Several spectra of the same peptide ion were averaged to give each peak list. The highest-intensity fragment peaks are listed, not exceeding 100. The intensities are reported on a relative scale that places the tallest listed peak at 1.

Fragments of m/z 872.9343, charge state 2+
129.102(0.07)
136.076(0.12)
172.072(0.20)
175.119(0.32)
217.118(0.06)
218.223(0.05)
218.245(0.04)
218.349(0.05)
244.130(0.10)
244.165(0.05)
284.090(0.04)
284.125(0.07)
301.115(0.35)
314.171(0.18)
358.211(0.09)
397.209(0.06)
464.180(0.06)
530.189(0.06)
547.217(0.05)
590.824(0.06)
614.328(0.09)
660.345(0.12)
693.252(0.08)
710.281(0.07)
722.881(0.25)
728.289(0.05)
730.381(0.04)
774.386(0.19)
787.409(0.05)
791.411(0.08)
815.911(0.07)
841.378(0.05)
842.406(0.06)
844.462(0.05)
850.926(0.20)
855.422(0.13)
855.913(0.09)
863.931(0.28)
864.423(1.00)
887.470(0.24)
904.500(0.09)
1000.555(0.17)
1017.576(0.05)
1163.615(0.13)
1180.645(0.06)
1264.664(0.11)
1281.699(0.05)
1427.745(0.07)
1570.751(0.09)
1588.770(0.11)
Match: NGEYTYIINTTSGRR
Conf.: 99%
Modified residues: none; Formula: C74H117N23O26; Bond coverage: 9 of 14; Protein: Carbamoyl phosphate synthase large chain (carB, P00968); Residues: 1007-1021
Assigned peaks: 136.076 is imm(Y) | 172.072 is b2 | 175.119 is y1 | 284.090 is b3-NH3 | 301.115 is b3 | 464.180 is b4 | 547.217 is b5-H2O | 590.824 is y10^2+ | 660.345 is y6-NH3 | 710.281 is b6-H2O | 722.881 is y12^2+ | 728.289 is b6 | 774.386 is y7-NH3 | 787.409 is y13^2+ | 791.411 is y7 | 815.911 is y14^2+ | 841.378 is b7 | 863.931 is p-H2O^2+ | 864.423 is p-NH3^2+ | 887.470 is y8-NH3 | 904.500 is y8 | 1000.555 is y9-NH3 | 1017.576 is y9 | 1163.615 is y10-NH3 | 1180.645 is y10 | 1264.664 is y11-NH3 | 1281.699 is y11 | 1427.745 is y12-NH3 | 1570.751 is b14

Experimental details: The origin of the sample is Escherichia coli. MS/MS fragmentation: HCD.